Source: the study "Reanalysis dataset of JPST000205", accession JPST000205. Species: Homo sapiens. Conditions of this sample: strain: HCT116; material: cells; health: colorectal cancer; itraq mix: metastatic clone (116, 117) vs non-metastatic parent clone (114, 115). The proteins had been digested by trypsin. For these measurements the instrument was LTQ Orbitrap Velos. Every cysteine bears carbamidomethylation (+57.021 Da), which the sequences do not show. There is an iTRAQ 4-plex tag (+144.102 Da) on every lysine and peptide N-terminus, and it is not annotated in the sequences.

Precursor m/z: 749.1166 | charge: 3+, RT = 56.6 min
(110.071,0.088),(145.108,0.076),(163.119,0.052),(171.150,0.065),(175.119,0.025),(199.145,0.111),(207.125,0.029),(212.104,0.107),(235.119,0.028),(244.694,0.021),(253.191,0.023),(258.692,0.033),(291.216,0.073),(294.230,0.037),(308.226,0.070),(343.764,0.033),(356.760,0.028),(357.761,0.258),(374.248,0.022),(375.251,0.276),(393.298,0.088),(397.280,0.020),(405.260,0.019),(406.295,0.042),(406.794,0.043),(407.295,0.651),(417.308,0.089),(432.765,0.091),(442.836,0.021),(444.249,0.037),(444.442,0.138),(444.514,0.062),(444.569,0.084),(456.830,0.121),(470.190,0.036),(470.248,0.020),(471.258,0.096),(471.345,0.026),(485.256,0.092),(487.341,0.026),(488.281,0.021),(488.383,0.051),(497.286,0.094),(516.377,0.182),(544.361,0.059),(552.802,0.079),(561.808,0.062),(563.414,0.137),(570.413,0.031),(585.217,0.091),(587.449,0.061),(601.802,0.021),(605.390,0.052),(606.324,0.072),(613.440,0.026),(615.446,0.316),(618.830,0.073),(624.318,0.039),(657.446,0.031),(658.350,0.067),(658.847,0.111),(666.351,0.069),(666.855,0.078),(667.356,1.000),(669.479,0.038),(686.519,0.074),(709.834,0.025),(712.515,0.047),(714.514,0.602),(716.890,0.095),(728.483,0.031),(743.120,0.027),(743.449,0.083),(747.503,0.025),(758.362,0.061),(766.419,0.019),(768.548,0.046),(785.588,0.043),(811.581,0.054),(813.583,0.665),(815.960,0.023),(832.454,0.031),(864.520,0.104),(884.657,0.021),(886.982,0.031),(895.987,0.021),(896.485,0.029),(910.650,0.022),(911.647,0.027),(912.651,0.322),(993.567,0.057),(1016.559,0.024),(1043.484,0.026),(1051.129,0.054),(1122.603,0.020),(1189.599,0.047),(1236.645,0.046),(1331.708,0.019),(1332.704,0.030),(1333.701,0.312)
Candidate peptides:
1) KVVVVVPNEEDWKK, 99%
Molecular formula: C93[13C]12H173N23[15N]4O26; Theoretical neutral mass: 2244.3329 Da; Matched intensity: 75%; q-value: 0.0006; Protein: Heterogeneous nuclear ribonucleoprotein U-like protein 2 (HNRNPUL2, Q1KMD3); Protein positions: 558-571
What each peak is: 145.108: tag ion; 171.150: int. VV-28; 199.145: int. VV; 212.104: int. PN; 258.692: b2^2+; 291.216: y1; 308.226: b3^2+; 357.761: b4^2+; 375.251: y3^2+; 397.280: int. VVVV; 407.295: b5^2+; 417.308: b1; 432.765: y4^2+; 456.830: b6^2+; 470.190: int. PNEE; 488.281: y5-18^2+; 488.383: a2; 497.286: y5^2+; 516.377: b2; 552.802: y6-18^2+; 561.808: y6^2+; 563.414: y2; 585.217: int. PNEED; 587.449: a3; 615.446: b3; 618.830: y7^2+; 658.350: y8-18^2+; 658.847: y8-17^2+; 667.356: y8^2+; 686.519: a4; 714.514: b4; 716.890: y9^2+; 743.120: precursor-18^3+; 743.449: precursor-17^3+; 766.419: y10^2+; 785.588: a5; 813.583: b5; 815.960: y11^2+; 864.520: y4; 884.657: a6; 912.651: b6; 993.567: y5; 1122.603: y6; 1236.645: y7; 1333.701: y8